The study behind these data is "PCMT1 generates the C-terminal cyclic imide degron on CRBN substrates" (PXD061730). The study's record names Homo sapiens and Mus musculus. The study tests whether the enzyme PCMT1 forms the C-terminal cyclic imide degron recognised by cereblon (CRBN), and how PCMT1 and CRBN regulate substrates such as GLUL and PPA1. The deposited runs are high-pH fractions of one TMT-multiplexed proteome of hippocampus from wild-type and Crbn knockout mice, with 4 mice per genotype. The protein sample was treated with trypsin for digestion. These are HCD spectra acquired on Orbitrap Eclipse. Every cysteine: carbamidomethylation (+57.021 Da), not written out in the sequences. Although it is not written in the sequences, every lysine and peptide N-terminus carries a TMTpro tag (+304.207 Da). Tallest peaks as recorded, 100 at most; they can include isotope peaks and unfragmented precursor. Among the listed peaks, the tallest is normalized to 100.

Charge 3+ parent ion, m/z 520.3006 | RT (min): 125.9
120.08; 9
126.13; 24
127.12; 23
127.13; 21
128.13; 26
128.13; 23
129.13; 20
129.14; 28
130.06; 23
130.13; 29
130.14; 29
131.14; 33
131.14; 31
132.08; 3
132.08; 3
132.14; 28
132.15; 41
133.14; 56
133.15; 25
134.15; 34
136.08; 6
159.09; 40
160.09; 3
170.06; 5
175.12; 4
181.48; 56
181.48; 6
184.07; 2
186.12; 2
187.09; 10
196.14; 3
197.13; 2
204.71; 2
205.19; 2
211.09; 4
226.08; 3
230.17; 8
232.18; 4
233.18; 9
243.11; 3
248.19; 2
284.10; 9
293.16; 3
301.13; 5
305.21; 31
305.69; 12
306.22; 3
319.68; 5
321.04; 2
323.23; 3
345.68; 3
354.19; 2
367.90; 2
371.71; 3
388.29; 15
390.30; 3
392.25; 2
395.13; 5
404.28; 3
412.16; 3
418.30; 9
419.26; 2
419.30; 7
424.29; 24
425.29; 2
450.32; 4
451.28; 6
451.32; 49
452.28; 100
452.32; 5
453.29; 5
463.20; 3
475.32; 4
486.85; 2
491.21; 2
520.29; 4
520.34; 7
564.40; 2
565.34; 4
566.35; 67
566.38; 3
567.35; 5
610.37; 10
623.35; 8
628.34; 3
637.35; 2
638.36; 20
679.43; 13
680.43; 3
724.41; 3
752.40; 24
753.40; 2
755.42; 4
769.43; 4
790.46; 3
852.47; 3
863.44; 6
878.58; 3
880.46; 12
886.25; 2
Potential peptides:
1. FWNQLDK, probability 98%
Modified residues: only the fixed ones
Molecular formula: C61[13C]14H113N13[15N]4O18
Peak labels:
* 451.32 = y1
* 566.35 = y2
* 679.43 = y3
* 452.28 = b1
* 638.36 = b2
* 752.40 = b3
* 880.46 = b4
* 790.46 = y4-NH3
* 863.44 = b4-NH3
* 424.29 = a1
* 610.37 = a2
* 724.41 = a3
* 852.47 = a4
* 243.11 = internal NQ
* 301.13 = internal WN
* 120.08 = imm F
* 159.09 = imm W
* 305.21 = tag ion
* 126.13 = tag reporter
* 127.12 = tag reporter
* 127.13 = tag reporter
* 128.13 = tag reporter
* 128.13 = tag reporter
* 129.13 = tag reporter
* 129.14 = tag reporter
* 130.13 = tag reporter
* 130.14 = tag reporter
* 131.14 = tag reporter
* 131.14 = tag reporter
* 132.14 = tag reporter
* 132.15 = tag reporter
* 133.14 = tag reporter
* 133.15 = tag reporter
* 134.15 = tag reporter
* 160.09 = imm W 13C
* 306.22 = tag ion 13C
* 425.29 = a1 13C
* 452.32 = y1 13C
* 453.29 = b1 13C
* 567.35 = y2 13C
* 680.43 = y3 13C
* 753.40 = b3 13C